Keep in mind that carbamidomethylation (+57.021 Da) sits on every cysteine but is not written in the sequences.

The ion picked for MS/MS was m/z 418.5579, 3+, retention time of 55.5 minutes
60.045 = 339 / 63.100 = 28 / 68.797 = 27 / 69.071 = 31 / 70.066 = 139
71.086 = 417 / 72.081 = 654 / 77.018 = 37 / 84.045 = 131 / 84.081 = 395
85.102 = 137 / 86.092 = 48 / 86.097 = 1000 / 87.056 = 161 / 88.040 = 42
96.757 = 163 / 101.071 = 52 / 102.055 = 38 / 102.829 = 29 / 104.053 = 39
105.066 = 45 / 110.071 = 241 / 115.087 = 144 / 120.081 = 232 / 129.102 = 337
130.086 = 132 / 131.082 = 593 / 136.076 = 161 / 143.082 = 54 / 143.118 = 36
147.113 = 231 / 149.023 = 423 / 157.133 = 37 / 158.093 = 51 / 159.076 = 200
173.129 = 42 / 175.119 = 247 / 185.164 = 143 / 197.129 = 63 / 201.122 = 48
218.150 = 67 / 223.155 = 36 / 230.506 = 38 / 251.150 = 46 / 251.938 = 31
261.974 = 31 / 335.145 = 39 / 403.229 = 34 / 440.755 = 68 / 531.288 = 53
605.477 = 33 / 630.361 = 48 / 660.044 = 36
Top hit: SASQHLVQVER
Probability correct: 0.99
Formula: C52H88N18O18
Calculated mass: 1252.6524 Da
Precursor error: -0.4 ppm
Backbone bonds with an ion: 6 of 10
Observed mass: 1252.652 Da
Peak identities: 86.10 Imm-L/I | 72.08 Imm-V | 131.08 a2 | 60.05 a1 | 175.12 y1 | 110.07 Imm-H | 159.08 b2 | 84.05 Imm-E-18 | 440.76 y7^2 | 531.29 y4 | 101.07 Imm-Q | 158.09 y1-17 | 630.36 y5 | 251.15 internal HL | 102.06 Imm-E | 223.16 internal HL-28 | 403.23 y3

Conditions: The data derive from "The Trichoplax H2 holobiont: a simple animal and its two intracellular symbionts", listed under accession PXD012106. The origin of the sample is Trichoplax sp. H2. The sample: material: whole animals. The proteins underwent trypsin digestion. Mass spectrometer Q Exactive, fragmentation HCD.